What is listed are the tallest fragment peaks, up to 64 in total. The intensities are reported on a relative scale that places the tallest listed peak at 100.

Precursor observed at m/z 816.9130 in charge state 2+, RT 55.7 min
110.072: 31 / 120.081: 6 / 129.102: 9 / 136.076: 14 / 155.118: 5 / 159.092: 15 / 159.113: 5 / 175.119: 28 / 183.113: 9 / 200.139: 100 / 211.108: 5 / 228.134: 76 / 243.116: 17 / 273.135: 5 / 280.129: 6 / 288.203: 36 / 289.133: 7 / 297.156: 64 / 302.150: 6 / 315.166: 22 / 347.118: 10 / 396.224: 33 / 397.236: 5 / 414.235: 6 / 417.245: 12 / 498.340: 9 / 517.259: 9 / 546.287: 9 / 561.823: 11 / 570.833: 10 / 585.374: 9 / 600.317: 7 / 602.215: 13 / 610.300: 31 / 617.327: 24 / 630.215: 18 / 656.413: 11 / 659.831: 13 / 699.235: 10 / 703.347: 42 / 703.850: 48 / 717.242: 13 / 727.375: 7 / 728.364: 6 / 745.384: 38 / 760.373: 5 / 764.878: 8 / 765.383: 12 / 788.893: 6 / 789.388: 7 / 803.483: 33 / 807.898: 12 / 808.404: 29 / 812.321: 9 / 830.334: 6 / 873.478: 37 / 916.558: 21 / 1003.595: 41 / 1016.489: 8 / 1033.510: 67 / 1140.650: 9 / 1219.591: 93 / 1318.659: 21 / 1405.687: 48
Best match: NISVWC[Carbamidomethyl]KQAEEIR (secure, 99%)
Formula: C70H113N21O22S
Calculated monoisotopic mass: 1631.8090 Da
Error: +1.5 ppm
Cleavages seen: 11 of 12
Order not fixed by the main ion series: N1-I2
Peak annotations:
  159.092 W immonium
  175.119 y_1+
  200.139 a_2+
  211.108 b_2-NH3+
  228.134 b_2+
  288.203 y_2+
  289.133 int C[Carbamidomethyl]K
  297.156 b_3-H2O+
  315.166 b_3+
  347.118 int WC[Carbamidomethyl]
  396.224 b_4-H2O+
  414.235 b_4+
  417.245 y_3+
  517.259 y_8++
  546.287 y_4+
  600.317 b_5+
  610.300 y_9++
  617.327 y_5+
  659.831 y_10++
  703.347 y_11++
  703.850 y_11++ iso1
  727.375 y_6-H2O+
  728.364 y_6-NH3+
  745.384 y_6+
  807.898 p-H2O++
  808.404 p-NH3++
  873.478 y_7+
  1016.489 b_8+
  1033.510 y_8+
  1219.591 y_9+
  1318.659 y_10+
  1405.687 y_11+

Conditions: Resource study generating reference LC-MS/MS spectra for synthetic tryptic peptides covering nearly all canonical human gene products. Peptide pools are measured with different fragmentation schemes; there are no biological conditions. Conditions of this sample: run type: standard. Frag. method: HCD. Origin: chemical peptide synthesis.